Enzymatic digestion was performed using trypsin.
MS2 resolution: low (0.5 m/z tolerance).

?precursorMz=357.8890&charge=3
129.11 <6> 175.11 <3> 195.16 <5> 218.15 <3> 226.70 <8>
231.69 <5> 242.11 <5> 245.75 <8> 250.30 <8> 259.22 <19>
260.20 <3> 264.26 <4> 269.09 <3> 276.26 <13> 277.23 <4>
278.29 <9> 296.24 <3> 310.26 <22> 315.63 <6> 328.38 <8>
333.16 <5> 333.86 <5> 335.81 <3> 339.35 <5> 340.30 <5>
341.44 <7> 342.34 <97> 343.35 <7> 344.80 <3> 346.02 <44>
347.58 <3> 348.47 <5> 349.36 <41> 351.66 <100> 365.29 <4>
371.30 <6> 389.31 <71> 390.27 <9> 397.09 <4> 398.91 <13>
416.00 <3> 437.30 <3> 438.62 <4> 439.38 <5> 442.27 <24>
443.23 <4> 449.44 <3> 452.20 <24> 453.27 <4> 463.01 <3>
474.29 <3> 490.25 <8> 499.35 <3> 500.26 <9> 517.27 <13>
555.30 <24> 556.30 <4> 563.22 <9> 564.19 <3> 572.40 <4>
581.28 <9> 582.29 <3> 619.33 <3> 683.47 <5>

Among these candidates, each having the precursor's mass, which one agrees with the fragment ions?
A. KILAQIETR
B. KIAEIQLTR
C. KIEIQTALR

KIAEIQLTR, choice B.

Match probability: 0.99
Fragment assignments:
y1: 175.11
b2: 242.11
y4^2 or y2-NH3: 259.22
y2: 276.26
b5^2: 278.29
b3-NH3: 296.24
b6^2: 342.34
y3: 389.31
y3 13C: 390.27
b7^2: 398.91
b4: 442.27
b4 13C: 443.23
y4-NH3: 500.26
y4: 517.27
b5: 555.30
b5 13C: 556.30
b6: 683.47